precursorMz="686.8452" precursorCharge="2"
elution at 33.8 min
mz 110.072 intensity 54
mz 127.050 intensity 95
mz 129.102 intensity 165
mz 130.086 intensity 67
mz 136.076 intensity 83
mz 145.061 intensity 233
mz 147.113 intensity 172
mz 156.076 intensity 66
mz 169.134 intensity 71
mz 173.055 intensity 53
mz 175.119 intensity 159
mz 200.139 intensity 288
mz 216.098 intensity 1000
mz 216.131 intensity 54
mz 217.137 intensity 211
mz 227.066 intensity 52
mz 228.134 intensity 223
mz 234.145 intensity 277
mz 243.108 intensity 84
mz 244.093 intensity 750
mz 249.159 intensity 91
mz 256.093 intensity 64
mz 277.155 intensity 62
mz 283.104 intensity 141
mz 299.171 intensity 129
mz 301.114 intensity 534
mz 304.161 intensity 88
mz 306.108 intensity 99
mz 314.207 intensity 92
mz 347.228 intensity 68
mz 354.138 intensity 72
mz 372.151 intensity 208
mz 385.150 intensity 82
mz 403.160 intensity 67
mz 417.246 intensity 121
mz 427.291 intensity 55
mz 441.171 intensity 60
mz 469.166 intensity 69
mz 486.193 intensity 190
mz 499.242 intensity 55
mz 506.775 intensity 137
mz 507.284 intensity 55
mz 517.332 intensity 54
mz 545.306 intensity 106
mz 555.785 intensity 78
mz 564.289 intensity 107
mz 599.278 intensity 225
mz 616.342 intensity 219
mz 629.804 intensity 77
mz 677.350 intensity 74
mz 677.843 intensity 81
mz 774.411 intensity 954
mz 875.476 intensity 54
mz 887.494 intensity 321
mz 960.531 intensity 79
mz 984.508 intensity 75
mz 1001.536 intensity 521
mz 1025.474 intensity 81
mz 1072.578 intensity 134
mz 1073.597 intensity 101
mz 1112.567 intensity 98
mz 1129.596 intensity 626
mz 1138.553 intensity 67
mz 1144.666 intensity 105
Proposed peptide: [+57.0215]-DAGANLSAAQLER, 80% / D[+57.0215]AGANLSAAQLER, 5%
Same sequence; the site is what is uncertain.
Protein: Troponin T (PSYICH_LOCUS3557, A0A9P0CMD6)
Annotated peaks (best match): 175.119 = y1 | 304.161 = y2 | 417.246 = y3 | 545.306 = y4 | 616.342 = y5 | 774.411 = y7 | 887.494 = y8 | 1001.536 = y9 | 1072.578 = y10 | 1129.596 = y11 | 173.055 = b1 | 244.093 = b2 | 301.114 = b3 | 372.151 = b4 | 486.193 = b5 | 599.278 = b6 | 984.508 = y9-NH3 | 1112.567 = y11-NH3 | 283.104 = b3-H2O | 354.138 = b4-H2O | 469.166 = b5-NH3 | 145.061 = a1 | 216.098 = a2 | 677.843 = parent-H2O++ | 200.139 = int(NL-CO) | 228.134 = int(NL) | 243.108 = int(GAN) | 299.171 = int(ANL)

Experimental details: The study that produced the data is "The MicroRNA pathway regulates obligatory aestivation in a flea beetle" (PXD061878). The sample under study is from Psylliodes chrysocephalus. Conditions of this sample: material: whole body, adult females (pool of 4). The digesting enzyme was trypsin. Spectra were recorded on Q Exactive using HCD fragmentation.